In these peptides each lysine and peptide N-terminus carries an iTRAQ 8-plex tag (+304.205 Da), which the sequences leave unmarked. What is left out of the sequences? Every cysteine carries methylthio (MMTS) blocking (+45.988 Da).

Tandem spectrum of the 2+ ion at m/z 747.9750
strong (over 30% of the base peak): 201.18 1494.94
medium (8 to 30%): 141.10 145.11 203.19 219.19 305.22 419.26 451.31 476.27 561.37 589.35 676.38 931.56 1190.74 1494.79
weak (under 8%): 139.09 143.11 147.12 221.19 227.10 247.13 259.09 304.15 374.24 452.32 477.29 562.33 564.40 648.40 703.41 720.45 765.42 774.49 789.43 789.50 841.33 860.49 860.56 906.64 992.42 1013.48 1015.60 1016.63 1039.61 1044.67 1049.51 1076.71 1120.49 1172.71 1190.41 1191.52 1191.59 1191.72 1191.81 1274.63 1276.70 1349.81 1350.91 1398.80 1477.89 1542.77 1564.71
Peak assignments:
y1 +K 451.31
y2 +L 564.40
y8 1076.71
b1 +N 419.26
b2 +G 476.27
b3 +L 589.35
b7 931.56
a3 561.37
precursor 1494.94
Proposed sequence: NGLSLAALK
Estimated probability: 0.95
Molecular formula: C53[13C]14H119N17[15N]2O18; Precursor mass error: -2.4 ppm; Matched intensity: 37%; Bond coverage: 5 of 8; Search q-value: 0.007; Protein: Histone H1.5 (H1-5, P16401); Order not fixed by the main ion series: S4-A7

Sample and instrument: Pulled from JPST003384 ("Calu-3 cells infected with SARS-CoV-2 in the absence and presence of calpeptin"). The sample is from Homo sapiens. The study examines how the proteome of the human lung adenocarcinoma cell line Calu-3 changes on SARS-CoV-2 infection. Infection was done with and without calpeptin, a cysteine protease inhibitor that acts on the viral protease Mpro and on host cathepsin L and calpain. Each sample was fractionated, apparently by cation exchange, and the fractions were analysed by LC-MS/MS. Recorded for this sample: strain: Calu-3; material: cells. Peptides were produced with trypsin as the protease. MS used: TripleTOF 5600.